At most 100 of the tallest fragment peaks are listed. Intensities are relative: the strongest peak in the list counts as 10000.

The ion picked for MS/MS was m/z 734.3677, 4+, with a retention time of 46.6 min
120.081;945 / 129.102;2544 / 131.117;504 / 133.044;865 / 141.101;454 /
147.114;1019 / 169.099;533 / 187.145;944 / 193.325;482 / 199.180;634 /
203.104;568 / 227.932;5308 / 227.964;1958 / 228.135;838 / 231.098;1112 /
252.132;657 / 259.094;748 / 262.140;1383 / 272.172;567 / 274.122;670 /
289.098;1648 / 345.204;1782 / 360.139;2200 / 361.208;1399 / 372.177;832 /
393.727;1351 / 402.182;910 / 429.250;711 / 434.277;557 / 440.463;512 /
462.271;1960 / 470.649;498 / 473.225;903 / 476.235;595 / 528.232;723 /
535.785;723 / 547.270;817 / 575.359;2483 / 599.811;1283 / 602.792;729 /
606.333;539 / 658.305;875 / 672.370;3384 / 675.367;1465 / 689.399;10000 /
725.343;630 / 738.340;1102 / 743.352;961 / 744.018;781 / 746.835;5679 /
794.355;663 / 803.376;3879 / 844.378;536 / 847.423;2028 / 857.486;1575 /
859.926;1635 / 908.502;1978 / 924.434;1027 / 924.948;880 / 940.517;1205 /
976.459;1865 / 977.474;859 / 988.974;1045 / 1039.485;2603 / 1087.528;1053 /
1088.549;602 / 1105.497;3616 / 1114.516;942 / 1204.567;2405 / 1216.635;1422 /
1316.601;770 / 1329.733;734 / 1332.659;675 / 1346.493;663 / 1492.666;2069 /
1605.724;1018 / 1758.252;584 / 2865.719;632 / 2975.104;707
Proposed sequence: KFSVINPATEEIIC[+57.0215]QVEEGDKADVDK (confidence 99%)
Precursor error: +3.0 ppm
Intensity explained: 76%
Cleavages seen: 20 of 25
Neutral mass: 2933.442 Da
Residues the ladder does not order: K1-V4, C14-Q15, G19-D20
Ion assignments: 689.399 = b_6, 746.835 = y_13(2+), 803.376 = y_14(2+), 1105.497 = y_10, 672.370 = b_6-17, 1039.485 = y_18(2+), 129.102 = y_1-18, 575.359 = b_5, 1204.567 = y_11, 360.139 = int TEE, 1492.666 = y_13, 847.423 = y_8, 462.271 = b_4, 976.459 = y_9, 345.204 = b_6(2+), 289.098 = int C[+57.0215]Q, 859.926 = y_15(2+), 857.486 = b_8, 675.367 = y_6, 1216.635 = b_11, 361.208 = y_3, 262.140 = y_2, 393.727 = b_7(2+), 599.811 = b_11-18(2+), 940.517 = b_9-18, 231.098 = int TE, 988.974 = y_17(2+), 924.434 = y_16(2+), 147.114 = y_1, 1605.724 = y_14, 120.081 = immonium F, 1114.516 = y_20-18(2+), 402.182 = int IC[+57.0215]Q, 473.225 = int TEEI, 658.305 = y_12-17(2+), 133.044 = immonium C(cam), 228.135 = int IN, 372.177 = int EEI, 547.270 = y_5, 259.094 = int EE, 602.792 = y_11(2+), 528.232 = int PATEE, 535.785 = b_10-17(2+), 429.250 = b_8(2+), 274.122 = int IC[+57.0215], 794.355 = y_14-18(2+), 476.235 = y_4, 203.104 = int TE-28, 434.277 = a_4, 169.099 = int PA, 141.101 = int PA-28

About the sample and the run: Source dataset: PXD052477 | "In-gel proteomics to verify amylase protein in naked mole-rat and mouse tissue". Species listed for the study: Mus musculus and Heterocephalus glaber. Conditions of this sample: extract: in-gel tryptic digest. enzyme=trypsin. Instrument: Orbitrap Exploris 480, HCD.